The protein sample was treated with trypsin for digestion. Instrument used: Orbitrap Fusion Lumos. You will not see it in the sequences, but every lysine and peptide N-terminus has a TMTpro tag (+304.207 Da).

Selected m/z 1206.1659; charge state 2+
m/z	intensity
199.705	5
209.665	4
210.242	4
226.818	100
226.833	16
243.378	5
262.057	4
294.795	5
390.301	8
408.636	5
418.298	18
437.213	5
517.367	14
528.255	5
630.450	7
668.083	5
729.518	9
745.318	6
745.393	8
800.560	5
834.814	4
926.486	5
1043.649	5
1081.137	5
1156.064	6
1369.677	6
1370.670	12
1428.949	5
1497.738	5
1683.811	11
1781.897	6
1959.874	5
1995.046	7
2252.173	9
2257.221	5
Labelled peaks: [(1369.677, "y12"), (1497.738, "y14 +GA"), (1781.897, "y17 +VAN"), (418.298, "b1 +I"), (517.367, "b2 +V"), (630.450, "b3 +I"), (729.518, "b4 +V"), (800.560, "b5 +A"), (390.301, "a1")]
Assignment: IVIVANGAPYGSESLFNSLR
Confidence: 0.90
Chemical formula: C103[13C]7H176N26[15N]2O32
Mass error: -0.4 ppm
Explained intensity: 23%
Measured neutral mass: 2410.317 Da